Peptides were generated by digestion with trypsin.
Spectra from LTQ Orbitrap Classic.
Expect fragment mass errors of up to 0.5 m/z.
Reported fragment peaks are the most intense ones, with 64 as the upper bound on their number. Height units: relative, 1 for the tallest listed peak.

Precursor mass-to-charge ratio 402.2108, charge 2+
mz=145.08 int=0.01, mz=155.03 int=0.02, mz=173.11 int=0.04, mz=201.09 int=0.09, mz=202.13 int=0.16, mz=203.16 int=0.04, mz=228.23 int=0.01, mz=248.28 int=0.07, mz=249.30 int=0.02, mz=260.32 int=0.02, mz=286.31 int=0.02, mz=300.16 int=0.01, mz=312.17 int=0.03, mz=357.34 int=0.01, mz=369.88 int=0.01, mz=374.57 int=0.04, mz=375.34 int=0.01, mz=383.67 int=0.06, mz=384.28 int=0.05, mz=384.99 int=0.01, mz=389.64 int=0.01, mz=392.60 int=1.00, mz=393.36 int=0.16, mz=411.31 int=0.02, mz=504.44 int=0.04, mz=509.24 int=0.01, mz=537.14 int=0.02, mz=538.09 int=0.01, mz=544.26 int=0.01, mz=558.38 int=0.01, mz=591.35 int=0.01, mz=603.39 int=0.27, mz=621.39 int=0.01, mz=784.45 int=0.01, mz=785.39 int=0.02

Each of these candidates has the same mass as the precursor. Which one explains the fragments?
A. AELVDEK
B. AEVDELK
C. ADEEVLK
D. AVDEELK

The answer is B.

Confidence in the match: fairly high, 95%
Peak annotations:
173.11 a2
201.09 b2
504.44 y4
603.39 y5